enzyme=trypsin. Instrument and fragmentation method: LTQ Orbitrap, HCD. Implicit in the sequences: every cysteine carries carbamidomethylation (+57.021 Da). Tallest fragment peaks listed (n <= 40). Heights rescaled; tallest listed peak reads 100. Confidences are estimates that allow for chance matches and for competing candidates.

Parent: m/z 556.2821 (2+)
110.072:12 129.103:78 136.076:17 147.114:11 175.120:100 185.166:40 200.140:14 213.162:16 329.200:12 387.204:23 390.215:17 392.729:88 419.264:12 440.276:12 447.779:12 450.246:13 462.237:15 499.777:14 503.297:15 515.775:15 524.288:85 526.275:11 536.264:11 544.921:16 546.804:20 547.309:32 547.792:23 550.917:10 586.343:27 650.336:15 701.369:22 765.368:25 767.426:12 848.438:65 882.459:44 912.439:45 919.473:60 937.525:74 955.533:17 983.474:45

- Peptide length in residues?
  The peptide is 9 residues long.

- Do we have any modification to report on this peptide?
  Yes, the peptide bears oxidation on M5.

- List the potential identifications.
  KAFDM[Oxidation]ISQR
Certainty: very strong

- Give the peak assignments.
  175.12  y1
200.14  b2
329.20  b3-H2O
390.22  y3
462.24  b4
503.30  y4
524.29  precursor-CH4SO++
650.34  y5
701.37  y6-CH4SO
765.37  y6
848.44  y7-CH4SO
912.44  y7
919.47  y8-CH4SO
983.47  y8

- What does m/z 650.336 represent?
  You are looking at y5 at m/z 650.336, which corresponds to the last 5 residues (MISQR), charge 1+.

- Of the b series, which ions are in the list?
  b2 and b4.

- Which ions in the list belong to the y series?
  y1, y3, y4, y5, y6, y7 and y8.

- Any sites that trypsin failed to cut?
  Uncut after K1; total 1.